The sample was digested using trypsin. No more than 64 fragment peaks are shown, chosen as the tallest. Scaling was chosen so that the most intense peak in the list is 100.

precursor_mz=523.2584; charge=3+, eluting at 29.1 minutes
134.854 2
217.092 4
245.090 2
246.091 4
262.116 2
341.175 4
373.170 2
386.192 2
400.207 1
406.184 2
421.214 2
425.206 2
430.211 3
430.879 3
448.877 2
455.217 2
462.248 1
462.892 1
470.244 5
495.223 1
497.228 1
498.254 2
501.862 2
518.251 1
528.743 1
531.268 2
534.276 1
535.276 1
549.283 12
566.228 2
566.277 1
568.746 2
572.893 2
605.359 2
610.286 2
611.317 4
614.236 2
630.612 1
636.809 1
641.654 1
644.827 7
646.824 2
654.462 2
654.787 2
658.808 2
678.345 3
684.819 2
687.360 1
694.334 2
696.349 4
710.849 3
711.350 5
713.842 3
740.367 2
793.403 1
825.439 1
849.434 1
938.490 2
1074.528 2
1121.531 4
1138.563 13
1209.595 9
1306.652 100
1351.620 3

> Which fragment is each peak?
462.248	y4
549.283	y5 +S
696.349	y6 +F
938.490	y8 +NK
534.276	y9 2+ +E
1138.563	y10 +A
1209.595	y11 +A
1306.652	y12 +P
710.849	y13 2+ +N
262.116	b2 +FN
430.211	b4 +PA
531.268	y5-H2O
678.345	y6-H2O
1121.531	y10-NH3
644.827	y12-H2O 2+
245.090	b2-NH3
658.808	b12-H2O 2+
711.350	y13 2+ isotope

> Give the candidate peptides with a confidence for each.
FNPAAENKFSLDSK (0.99)

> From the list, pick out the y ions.
y4, y5, y6, y8, y9, y10, y11, y12 and y13.

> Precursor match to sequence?
Error -9.2 ppm vs. calculated m/z 523.2632.

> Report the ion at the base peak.
It is y12 at m/z 1306.652: the last 12 residues (PAAENKFSLDSK), charge 1+.

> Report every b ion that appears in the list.
b2 and b4.